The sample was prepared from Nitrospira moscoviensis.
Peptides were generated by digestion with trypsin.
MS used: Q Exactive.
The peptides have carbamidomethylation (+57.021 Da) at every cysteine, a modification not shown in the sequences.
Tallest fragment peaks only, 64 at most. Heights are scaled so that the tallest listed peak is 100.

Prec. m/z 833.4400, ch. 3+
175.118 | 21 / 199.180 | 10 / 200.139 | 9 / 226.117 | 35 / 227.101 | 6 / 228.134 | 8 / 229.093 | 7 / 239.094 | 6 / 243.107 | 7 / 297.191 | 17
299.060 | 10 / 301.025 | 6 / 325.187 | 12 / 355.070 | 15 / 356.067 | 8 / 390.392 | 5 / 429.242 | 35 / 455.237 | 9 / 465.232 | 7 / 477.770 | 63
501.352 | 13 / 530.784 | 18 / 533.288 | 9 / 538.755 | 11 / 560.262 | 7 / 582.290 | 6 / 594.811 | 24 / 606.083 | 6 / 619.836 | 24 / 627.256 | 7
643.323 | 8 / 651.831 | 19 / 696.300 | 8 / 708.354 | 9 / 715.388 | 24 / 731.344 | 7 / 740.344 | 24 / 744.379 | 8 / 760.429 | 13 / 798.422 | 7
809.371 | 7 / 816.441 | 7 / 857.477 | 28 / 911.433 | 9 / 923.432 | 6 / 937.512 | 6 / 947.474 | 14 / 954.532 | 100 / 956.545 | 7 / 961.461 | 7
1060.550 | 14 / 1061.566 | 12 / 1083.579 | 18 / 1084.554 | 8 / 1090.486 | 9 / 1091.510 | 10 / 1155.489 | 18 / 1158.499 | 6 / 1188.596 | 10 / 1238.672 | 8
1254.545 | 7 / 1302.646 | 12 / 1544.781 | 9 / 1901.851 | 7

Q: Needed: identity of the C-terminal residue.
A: R (arginine).

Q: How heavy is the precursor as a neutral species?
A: Take the m/z, subtract 1.00728, multiply what remains by 3, and you get 2497.298 Da.

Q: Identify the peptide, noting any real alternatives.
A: {"LLHDHVTMLQNIEPPGSDKVVR": "confident, 99%"}

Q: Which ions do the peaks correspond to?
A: y1 = 175.12, a2 = 199.18, int(NI-CO) = 200.14, int(EP) = 227.10, int(NI) = 228.13, int(QN) = 243.11, y8^2 = 429.24, b8-H2O^2 = 465.23, y9^2 = 477.77, y4 = 501.35, b9^2 = 530.78, y10-H2O^2 = 533.29, b10^2 = 594.81, b11-NH3^2 = 643.32, b11^2 = 651.83, b6 = 715.39, y7 = 760.43, b7-H2O = 798.42, b7 = 816.44, y8 = 857.48, y9-NH3 = 937.51, b8 = 947.47, y9 = 954.53, b9 = 1060.55, y10 = 1083.58, b10 = 1188.60, b11 = 1302.65, b13 = 1544.78

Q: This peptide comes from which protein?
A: Uncharacterized protein (NITMOv2_0683, A0A0K2G8D9), residues 22 to 43.

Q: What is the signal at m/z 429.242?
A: Assignment for m/z 429.242: y8^2, i.e. the last 8 residues (PGSDKVVR), charge 2+.

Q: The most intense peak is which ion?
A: m/z 954.532: y9, the last 9 residues (PPGSDKVVR), charge 1+.

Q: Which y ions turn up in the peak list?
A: y1, y4, y7, y8, y9 and y10.